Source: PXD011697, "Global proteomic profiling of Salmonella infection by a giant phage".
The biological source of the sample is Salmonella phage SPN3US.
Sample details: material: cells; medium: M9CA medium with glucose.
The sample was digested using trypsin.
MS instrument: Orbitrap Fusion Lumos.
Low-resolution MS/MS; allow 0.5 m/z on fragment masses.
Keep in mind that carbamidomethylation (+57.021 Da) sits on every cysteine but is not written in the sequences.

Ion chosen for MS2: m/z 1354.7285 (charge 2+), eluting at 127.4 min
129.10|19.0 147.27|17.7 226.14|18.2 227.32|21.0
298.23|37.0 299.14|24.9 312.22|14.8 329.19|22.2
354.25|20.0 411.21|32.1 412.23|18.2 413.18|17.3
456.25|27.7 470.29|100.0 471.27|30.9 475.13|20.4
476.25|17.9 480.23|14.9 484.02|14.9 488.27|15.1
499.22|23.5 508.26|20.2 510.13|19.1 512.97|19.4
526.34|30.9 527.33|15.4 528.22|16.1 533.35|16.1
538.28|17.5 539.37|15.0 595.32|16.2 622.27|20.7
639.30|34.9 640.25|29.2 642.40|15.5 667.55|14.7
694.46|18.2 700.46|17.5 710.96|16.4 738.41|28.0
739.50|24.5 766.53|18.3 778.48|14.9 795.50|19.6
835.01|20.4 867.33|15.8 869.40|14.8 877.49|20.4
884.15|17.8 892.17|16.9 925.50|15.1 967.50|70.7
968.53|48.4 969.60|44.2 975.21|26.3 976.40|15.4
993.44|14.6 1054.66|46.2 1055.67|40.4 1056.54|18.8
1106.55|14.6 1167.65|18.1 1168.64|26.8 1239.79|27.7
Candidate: PQQLAEVTEAGAQFAISPGLTEPLLK [90%]
Modified residues: none | Precursor error: -0.3 ppm | Intensity explained: 39% | Backbone bonds with an ion: 12 of 25 | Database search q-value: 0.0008 | Termini: one end was not made by the enzyme | Stretches of unproven order: P1-Q2, L4-A5, E9-A15, P18-L20, T21-E22, P23-L25
Peak assignments: {"470.29": "y4", "967.50": "y9", "968.53": "y9 isotope", "1054.66": "y10", "639.30": "a6", "471.27": "y4 isotope", "738.41": "a7", "354.25": "b3", "795.50": "y7-H2O", "510.13": "a5", "129.10": "y1-H2O", "766.53": "b7", "226.14": "b2", "1167.65": "y11", "147.27": "y1", "700.46": "y6", "538.28": "b5", "867.33": "b8", "667.55": "b6", "1106.55": "b11-H2O"}